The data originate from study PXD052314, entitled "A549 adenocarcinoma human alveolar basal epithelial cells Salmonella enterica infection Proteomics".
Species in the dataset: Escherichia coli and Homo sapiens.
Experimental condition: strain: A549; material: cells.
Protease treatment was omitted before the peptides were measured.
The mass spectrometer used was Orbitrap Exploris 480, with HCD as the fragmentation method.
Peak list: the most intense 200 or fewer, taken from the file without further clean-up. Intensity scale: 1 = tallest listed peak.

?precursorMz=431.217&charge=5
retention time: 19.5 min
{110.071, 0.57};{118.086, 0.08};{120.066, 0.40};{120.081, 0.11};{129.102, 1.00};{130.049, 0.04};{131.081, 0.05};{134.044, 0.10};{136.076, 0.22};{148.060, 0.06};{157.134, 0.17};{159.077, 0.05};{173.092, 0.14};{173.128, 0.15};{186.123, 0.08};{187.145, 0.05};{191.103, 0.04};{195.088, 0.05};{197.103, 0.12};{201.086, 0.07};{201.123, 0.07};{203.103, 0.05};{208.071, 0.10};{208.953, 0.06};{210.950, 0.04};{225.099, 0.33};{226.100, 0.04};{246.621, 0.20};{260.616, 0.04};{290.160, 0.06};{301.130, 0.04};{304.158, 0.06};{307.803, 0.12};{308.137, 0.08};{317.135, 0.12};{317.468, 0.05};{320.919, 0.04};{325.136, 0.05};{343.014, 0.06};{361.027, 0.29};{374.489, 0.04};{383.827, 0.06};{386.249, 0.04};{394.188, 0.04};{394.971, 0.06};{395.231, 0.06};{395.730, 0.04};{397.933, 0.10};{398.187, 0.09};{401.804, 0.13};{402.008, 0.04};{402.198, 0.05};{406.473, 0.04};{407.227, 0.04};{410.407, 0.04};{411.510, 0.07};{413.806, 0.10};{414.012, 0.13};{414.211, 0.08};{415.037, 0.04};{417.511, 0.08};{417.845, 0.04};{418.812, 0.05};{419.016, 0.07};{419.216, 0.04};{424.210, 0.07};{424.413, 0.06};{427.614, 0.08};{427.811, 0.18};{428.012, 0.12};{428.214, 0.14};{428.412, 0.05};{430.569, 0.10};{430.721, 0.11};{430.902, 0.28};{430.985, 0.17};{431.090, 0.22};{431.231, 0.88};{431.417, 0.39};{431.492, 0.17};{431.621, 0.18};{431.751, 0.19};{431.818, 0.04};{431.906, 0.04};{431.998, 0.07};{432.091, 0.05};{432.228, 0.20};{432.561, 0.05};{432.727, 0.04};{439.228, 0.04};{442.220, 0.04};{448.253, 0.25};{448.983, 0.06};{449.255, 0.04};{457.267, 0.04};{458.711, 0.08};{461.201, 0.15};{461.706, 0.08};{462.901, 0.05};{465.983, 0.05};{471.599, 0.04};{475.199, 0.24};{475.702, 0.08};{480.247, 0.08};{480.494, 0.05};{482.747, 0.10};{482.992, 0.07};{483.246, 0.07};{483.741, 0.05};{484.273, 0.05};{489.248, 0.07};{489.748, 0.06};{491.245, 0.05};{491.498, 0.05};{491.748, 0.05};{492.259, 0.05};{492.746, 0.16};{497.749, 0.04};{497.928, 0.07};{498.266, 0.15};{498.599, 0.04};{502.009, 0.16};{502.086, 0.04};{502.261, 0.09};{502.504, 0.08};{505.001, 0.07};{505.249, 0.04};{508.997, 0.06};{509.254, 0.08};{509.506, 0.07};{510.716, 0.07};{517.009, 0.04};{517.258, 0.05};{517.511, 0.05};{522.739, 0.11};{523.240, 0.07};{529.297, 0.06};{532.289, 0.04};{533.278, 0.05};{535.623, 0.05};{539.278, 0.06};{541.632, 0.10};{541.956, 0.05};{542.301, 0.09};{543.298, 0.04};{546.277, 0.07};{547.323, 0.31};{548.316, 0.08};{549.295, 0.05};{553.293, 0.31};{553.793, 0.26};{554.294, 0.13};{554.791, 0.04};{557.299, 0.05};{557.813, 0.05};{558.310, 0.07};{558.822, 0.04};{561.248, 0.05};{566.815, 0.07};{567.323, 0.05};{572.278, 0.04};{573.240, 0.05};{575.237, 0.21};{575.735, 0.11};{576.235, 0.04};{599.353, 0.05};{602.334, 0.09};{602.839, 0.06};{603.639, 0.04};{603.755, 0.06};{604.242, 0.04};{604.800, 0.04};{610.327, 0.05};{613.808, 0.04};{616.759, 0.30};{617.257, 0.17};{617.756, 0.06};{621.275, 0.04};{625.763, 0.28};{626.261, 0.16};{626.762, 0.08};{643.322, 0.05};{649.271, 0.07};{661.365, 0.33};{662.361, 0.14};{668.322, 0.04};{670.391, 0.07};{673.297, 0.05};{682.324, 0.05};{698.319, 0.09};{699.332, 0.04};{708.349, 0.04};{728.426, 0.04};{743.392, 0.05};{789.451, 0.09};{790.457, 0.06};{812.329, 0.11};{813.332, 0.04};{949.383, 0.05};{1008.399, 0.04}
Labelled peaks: y1 +T (120.07), y2 +A (191.10), y4 +RT (448.25), y5 +V (547.32), y6 +N (661.37), y7 +K (789.45), y7 2+ (395.23), y10 2+ +ETI (566.82), y11 2+ +A (602.33), y17 3+ (643.32), y18 5+ +H (413.81), b2 +SH (225.10), b5 2+ +GTH (260.62), b6 +E (649.27), b6 2+ (325.14), b7 +Y (812.33), b8 +H (949.38), b8 2+ (475.20), b8 3+ (317.14), b9 2+ +A (510.72), b10 2+ +E (575.24), b10 3+ (383.83), b11 2+ +T (625.76), b11 3+ (417.51), y2-H2O (173.09), y10-H2O 2+ (557.81), y10-NH3 2+ (558.31), y13-H2O 2+ (743.39), b11-H2O 2+ (616.76), b12-H2O 2+ (673.30), a2 (197.10), a6 (621.28), p-H2O 5+ (427.61), p-NH3 5+ (427.81), imm(H) (110.07), imm(Y) (136.08), b2 iso1 (226.10), b8 3+ iso1 (317.47), y7 2+ iso1 (395.73), b11 3+ iso1 (417.85), p-NH3 5+ iso1 (428.01), p-NH3 5+ iso2 (428.21), p-NH3 5+ iso3 (428.41), y4 iso1 (449.26), b8 2+ iso1 (475.70), b10 2+ iso1 (575.74), b10 2+ iso2 (576.24), y11 2+ iso1 (602.84), b11-H2O 2+ iso1 (617.26), b11-H2O 2+ iso2 (617.76), b11 2+ iso1 (626.26), b11 2+ iso2 (626.76), y7 iso1 (790.46), b7 iso1 (813.33)
Proposed peptide: SHGTHEYHAETIKNVRTAT
ID confidence: high
Formula: C91H142N30O31 | Monoisotopic mass: 2151.0457 Da | Explained intensity: 34% | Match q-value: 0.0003 | Protein match: Pyruvate kinase PKM (PKM, P14618) | Residues: 77-95 | Measured neutral mass: 2151.049 Da